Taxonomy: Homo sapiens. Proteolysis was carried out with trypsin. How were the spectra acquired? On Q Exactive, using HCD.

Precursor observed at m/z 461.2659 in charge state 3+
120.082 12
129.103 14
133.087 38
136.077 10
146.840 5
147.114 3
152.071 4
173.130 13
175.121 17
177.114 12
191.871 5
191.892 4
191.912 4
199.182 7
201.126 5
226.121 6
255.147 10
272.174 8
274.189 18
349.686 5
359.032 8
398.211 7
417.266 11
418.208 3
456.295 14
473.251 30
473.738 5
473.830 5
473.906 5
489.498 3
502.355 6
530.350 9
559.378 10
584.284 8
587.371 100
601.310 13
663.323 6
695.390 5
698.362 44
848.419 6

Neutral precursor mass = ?
Neutral mass: 1380.776 Da; formula: (m/z − 1.00728) × 3.

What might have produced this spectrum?
- RFLLGPPQGGSPR (very strong)

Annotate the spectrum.
imm F = 120.08; y1 = 175.12; internal-PQ = 226.12; y2-NH3 = 255.15; y2 = 272.17; y7²⁺ = 349.69; y8²⁺ = 398.21; b3 = 417.27; y9-NH3²⁺ = 418.21; y5 = 473.25; a4 = 502.36; b4 = 530.35; a5 = 559.38; y6-NH3 = 584.28; b5 = 587.37; y6 = 601.31; y7 = 698.36

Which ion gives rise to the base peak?
The identity of the m/z 587.371 peak is b5: the first 5 residues (RFLLG), charge 1+.

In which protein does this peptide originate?
Structure-specific endonuclease subunit SLX4 (SLX4, Q8IY92), residues 1034 to 1046.

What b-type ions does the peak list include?
b3, b4 and b5.